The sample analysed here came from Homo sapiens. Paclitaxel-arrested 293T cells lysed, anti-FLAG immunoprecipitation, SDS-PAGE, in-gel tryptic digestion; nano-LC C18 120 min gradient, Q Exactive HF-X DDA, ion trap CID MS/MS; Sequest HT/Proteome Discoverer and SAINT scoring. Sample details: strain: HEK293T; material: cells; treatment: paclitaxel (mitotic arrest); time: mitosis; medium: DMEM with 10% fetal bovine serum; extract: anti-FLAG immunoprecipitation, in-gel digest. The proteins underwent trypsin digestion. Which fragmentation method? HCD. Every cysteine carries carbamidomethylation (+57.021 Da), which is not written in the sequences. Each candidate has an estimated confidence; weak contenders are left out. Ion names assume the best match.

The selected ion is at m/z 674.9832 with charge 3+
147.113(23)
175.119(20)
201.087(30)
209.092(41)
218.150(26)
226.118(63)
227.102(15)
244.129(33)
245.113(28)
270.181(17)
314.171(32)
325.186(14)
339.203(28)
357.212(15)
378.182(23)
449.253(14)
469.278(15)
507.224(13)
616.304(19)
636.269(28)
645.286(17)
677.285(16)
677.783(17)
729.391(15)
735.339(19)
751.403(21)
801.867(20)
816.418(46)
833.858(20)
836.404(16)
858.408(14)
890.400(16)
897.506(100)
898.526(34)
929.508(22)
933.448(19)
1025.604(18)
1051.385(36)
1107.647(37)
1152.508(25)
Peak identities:
147.113: y(1)
218.150: y(2)
226.118: b(2)-H2O
227.102: b(2)-NH3
244.129: b(2)
245.113: y(4)-H2O²⁺
314.171: internal-LAE
339.203: b(3)-H2O
357.212: b(3)
378.182: y(3)
507.224: y(4)
636.269: y(5)
677.285: y(11)²⁺
677.783: y(11)²⁺ isotope
735.339: y(6)
833.858: y(14)²⁺
890.400: y(15)²⁺
Peptide candidates:
1) DKLAELHGNM[+31.9898]FVEECAK: fairly confident
Mods: dioxidation on M10
Explained intensity: 40%
Backbone bonds with an ion: 9 of 16
Protein's organism: Homo sapiens
Neutral mass: 2021.928 Da